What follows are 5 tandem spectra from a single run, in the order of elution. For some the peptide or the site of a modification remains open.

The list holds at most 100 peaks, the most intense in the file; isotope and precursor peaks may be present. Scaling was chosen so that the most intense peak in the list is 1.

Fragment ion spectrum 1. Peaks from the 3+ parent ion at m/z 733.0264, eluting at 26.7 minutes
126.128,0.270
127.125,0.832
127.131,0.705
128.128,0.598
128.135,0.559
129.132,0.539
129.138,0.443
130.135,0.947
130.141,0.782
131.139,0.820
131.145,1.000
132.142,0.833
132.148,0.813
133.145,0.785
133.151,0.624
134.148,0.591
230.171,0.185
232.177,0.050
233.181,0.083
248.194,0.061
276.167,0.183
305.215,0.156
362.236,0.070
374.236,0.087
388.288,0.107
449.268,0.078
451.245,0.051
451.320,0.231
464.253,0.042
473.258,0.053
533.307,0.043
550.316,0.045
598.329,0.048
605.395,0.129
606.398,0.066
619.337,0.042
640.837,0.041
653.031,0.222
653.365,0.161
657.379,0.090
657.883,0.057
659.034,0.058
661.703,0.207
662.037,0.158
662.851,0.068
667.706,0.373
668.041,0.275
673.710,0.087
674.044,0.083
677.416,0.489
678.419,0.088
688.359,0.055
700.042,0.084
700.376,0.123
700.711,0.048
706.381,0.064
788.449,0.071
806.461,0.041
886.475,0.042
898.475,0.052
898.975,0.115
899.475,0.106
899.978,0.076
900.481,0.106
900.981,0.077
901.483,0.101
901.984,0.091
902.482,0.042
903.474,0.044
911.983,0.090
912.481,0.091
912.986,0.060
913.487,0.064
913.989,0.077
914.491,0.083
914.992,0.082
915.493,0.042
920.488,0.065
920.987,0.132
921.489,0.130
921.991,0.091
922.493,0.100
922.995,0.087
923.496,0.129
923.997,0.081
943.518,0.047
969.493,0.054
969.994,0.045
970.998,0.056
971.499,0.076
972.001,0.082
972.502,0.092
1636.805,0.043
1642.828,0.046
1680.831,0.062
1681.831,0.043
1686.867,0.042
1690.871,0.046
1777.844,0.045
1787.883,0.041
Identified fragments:
y(1) 451.32
y(3) 677.42
y(4) 806.46
y(5) 943.52
y(8)^2 657.38
b(1) 362.24
b(2) 449.27
b(3) 550.32
y(4)-H2O 788.45
b(4)-H3PO4 619.34
intact tag 305.22
reporter ion 126.13
reporter ion 127.13
reporter ion 127.13
reporter ion 128.13
reporter ion 128.14
reporter ion 129.13
reporter ion 129.14
reporter ion 130.14
reporter ion 130.14
reporter ion 131.14
reporter ion 131.15
reporter ion 132.14
reporter ion 132.15
reporter ion 133.15
reporter ion 133.15
reporter ion 134.15
y(8)^2 M+1 657.88
y(3) M+1 678.42
Peptide call: [TMTpro]-GSTS[Phospho]S[Phospho]TRLHEPEK[TMTpro]
P(correct): 0.85
Could also be: -
Mass error: +4.5 ppm

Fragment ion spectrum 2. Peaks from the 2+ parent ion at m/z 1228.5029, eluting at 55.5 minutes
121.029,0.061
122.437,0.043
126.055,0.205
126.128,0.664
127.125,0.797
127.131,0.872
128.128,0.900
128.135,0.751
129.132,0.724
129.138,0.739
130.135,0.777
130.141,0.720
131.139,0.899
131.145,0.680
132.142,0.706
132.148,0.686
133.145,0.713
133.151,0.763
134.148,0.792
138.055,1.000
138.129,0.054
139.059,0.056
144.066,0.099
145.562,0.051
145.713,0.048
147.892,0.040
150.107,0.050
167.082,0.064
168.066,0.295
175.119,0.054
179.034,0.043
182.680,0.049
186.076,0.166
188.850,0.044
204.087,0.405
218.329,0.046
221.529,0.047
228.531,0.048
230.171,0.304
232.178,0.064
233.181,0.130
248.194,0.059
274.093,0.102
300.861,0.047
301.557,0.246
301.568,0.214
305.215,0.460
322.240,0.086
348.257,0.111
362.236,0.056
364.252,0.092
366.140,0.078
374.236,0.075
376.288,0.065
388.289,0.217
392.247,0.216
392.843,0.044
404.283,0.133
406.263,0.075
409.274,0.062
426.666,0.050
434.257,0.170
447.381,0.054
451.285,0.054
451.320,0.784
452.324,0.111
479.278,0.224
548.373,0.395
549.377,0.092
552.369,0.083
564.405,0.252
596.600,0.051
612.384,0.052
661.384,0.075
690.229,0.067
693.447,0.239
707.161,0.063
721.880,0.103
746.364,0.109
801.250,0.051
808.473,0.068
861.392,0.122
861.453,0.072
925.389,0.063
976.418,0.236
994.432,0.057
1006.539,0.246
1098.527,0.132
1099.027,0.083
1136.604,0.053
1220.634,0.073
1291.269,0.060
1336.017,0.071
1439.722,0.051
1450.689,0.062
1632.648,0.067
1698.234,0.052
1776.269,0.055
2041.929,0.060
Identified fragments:
y(1) 451.32
y(2) 564.41
y(3) 693.45
y(4) 808.47
b(1) 392.25
b(2) 479.28
y(6)-H3PO4 1006.54
y(8)-H3PO4 1220.63
y(10)-H3PO4 1450.69
b(6)-H3PO4 925.39
a(1) 364.25
a(2) 451.29
intact tag 305.22
reporter ion 126.13
reporter ion 127.13
reporter ion 127.13
reporter ion 128.13
reporter ion 128.14
reporter ion 129.13
reporter ion 129.14
reporter ion 130.14
reporter ion 130.14
reporter ion 131.14
reporter ion 131.15
reporter ion 132.14
reporter ion 132.15
reporter ion 133.15
reporter ion 133.15
reporter ion 134.15
y(1) M+1 452.32
Peptide call: [TMTpro]-SSM[Oxidation]S[Phospho]DDDVDS[Phospho]EDELK[TMTpro]
P(correct): 0.95
Could also be: -
Mass error: +1.2 ppm | Species: Mus musculus

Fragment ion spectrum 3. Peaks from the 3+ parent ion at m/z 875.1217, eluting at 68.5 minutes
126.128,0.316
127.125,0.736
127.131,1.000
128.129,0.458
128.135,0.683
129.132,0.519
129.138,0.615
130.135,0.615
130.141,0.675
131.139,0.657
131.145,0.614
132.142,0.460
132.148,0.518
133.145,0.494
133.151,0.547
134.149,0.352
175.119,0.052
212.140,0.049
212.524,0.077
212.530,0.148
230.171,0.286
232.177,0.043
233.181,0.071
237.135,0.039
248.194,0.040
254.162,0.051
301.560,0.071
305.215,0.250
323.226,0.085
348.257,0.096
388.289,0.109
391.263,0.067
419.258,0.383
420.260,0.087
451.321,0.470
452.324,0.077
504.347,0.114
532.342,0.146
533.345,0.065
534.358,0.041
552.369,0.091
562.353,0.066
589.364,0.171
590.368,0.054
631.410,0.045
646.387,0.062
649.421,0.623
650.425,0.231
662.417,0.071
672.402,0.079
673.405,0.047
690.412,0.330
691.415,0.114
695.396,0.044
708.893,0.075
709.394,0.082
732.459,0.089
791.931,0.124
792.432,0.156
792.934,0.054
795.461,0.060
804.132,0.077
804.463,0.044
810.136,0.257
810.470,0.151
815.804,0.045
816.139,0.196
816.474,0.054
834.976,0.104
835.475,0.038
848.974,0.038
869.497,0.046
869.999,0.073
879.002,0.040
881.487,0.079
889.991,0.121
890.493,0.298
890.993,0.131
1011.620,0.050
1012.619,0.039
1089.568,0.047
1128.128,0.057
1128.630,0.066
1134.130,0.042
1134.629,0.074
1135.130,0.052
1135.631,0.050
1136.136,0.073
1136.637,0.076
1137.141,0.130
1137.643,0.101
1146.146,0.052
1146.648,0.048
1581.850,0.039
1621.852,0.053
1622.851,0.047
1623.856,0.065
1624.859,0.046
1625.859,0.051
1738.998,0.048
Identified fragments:
y(1) 451.32
y(2) 552.37
y(3) 649.42
b(1) 419.26
b(2) 532.34
b(3) 589.36
b(4) 690.41
b(11)^2 708.89
y(2)-H2O 534.36
y(3)-H2O 631.41
y(4)-H3PO4 732.46
b(4)-H2O 672.40
b(13)-H3PO4^2 791.93
a(1) 391.26
a(2) 504.35
a(4) 662.42
intact tag 305.22
reporter ion 126.13
reporter ion 127.13
reporter ion 127.13
reporter ion 128.13
reporter ion 128.14
reporter ion 129.13
reporter ion 129.14
reporter ion 130.14
reporter ion 130.14
reporter ion 131.14
reporter ion 131.15
reporter ion 132.14
reporter ion 132.15
reporter ion 133.15
reporter ion 133.15
reporter ion 134.15
b(1) M+1 420.26
y(1) M+1 452.32
b(2) M+1 533.35
b(3) M+1 590.37
y(3) M+1 650.43
b(4)-H2O M+1 673.41
b(4) M+1 691.42
b(11)^2 M+1 709.39
b(13)-H3PO4^2 M+1 792.43
b(13)-H3PO4^2 M+2 792.93
Peptide call: [TMTpro]-NLGTPTSSTPRPS[Phospho]IT[Phospho]PTK[TMTpro]
P(correct): 0.95
Could also be: -
Mass error: +4.4 ppm

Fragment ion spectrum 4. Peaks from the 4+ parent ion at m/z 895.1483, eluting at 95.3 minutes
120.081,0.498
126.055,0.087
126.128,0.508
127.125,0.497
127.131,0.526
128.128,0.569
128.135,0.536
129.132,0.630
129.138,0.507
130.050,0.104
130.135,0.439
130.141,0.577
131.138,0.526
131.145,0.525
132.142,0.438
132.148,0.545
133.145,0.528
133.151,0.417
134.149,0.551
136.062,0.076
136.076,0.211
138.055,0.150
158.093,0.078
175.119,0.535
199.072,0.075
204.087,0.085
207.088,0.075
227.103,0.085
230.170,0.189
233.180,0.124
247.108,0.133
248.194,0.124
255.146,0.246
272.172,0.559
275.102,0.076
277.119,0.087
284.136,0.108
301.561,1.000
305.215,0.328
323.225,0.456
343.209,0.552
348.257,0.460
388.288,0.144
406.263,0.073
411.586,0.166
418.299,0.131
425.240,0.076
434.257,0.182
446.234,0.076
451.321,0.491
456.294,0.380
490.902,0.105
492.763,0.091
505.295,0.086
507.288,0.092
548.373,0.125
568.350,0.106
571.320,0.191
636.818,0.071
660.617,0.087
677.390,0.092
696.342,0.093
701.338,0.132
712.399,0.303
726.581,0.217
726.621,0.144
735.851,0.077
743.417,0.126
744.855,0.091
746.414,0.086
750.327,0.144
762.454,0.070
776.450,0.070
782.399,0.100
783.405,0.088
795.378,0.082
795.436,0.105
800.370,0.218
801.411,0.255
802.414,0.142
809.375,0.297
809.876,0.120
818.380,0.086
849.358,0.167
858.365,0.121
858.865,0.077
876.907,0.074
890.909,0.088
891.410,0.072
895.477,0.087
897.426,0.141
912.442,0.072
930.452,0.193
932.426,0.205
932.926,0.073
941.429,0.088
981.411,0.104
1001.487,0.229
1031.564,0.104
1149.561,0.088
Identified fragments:
y(1) 175.12
y(2) 272.17
y(3) 343.21
y(4) 456.29
y(5) 571.32
y(7) 801.41
y(8) 930.45
y(9) 1001.49
b(3) 677.39
b(10)^2 750.33
b(12)^2 858.37
b(14)^3 660.62
y(1)-NH3 158.09
y(2)-NH3 255.15
y(8)-H2O 912.44
b(4)-H3PO4 746.41
b(6)-H3PO4^2 492.76
b(9)-H3PO4^2 636.82
b(10)-H3PO4^2 701.34
b(11)-H3PO4^2 744.86
b(12)-H3PO4^2 809.38
b(12)-H2O^2 849.36
b(13)-H3PO4^2 890.91
b(14)-H3PO4^2 941.43
b(14)-H2O^2 981.41
immonium F 120.08
immonium Y 136.08
intact tag 305.22
reporter ion 126.13
reporter ion 127.13
reporter ion 127.13
reporter ion 128.13
reporter ion 128.14
reporter ion 129.13
reporter ion 129.14
reporter ion 130.14
reporter ion 130.14
reporter ion 131.14
reporter ion 131.15
reporter ion 132.14
reporter ion 132.15
reporter ion 133.15
reporter ion 133.15
reporter ion 134.15
y(7) M+1 802.41
b(12)-H3PO4^2 M+1 809.88
b(12)^2 M+1 858.87
b(13)-H3PO4^2 M+1 891.41
Peptide call: [TMTpro]-RTDS[Phospho]THSSNESEYTFSSEFAETEDIAPR
P(correct): 0.65
Could also be: [TMTpro]-RTDST[Phospho]HSSNESEYTFSSEFAETEDIAPR (0.30)
Species: Mus musculus

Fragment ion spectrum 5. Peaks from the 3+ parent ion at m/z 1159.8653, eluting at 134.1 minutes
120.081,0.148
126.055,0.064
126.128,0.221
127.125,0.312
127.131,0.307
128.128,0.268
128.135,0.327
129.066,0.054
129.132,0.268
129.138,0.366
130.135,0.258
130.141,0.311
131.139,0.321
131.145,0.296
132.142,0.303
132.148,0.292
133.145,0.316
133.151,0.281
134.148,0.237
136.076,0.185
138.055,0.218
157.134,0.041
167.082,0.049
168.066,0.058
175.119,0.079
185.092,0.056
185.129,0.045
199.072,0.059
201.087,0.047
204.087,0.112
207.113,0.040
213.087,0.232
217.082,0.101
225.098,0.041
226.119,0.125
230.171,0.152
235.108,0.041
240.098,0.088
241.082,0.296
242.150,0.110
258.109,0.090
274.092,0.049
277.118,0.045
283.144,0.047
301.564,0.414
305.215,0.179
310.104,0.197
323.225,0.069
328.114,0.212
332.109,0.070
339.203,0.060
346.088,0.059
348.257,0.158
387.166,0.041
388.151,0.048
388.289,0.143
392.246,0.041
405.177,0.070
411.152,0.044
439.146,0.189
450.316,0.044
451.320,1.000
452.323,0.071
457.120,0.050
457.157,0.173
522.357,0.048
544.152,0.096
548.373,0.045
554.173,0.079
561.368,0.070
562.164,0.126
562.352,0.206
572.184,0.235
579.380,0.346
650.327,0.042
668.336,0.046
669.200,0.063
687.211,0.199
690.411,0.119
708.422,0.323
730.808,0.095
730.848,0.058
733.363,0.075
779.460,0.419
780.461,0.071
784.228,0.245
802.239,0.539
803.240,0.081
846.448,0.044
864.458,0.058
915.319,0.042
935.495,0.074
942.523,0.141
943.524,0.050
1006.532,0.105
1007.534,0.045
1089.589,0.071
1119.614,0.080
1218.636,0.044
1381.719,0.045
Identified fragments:
y(1) 451.32
y(2) 579.38
y(3) 708.42
y(4) 779.46
y(5) 942.52
y(6) 1089.59
y(7) 1218.64
y(2)-H2O 561.37
y(2)-NH3 562.35
y(3)-H2O 690.41
b(2)-H2O 241.08
b(3)-H3PO4 328.11
b(4)-H3PO4 457.16
b(5)-H3PO4 572.18
b(6)-H3PO4 687.21
b(7)-H3PO4 802.24
b(8)-H3PO4 915.32
int. LA-CO 157.13
int. LA 185.13
int. AE 201.09
int. YA-CO 207.11
int. SH 225.10
int. PQ 226.12
int. YA 235.11
int. QE-H2O 240.10
int. QL 242.15
int. QE 258.11
int. EF 277.12
int. IPQ 339.20
int. DDD 346.09
int. QEF-H2O 387.17
int. QEF 405.18
int. PQLSSH 650.33
immonium F 120.08
immonium Y 136.08
intact tag 305.22
reporter ion 126.13
reporter ion 127.13
reporter ion 127.13
reporter ion 128.13
reporter ion 128.14
reporter ion 129.13
reporter ion 129.14
reporter ion 130.14
reporter ion 130.14
reporter ion 131.14
reporter ion 131.15
reporter ion 132.14
reporter ion 132.15
reporter ion 133.15
reporter ion 133.15
reporter ion 134.15
y(1) M+1 452.32
y(4) M+1 780.46
b(7)-H3PO4 M+1 803.24
y(5) M+1 943.52
Peptide call: [Acetyl]-SES[Phospho]EDDDIPQLSSHTLAALQEFYAEQK[TMTpro]
P(correct): 0.55
Could also be: [Acetyl]-S[Phospho]ESEDDDIPQLSSHTLAALQEFYAEQK[TMTpro] (0.40)
Species: Mus musculus

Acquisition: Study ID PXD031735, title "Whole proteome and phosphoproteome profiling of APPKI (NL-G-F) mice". This one is from Mus musculus. Recorded for this sample: material: brain. Peptides were generated by digestion with trypsin. Spectra from Q Exactive HF, fragmentation method HCD.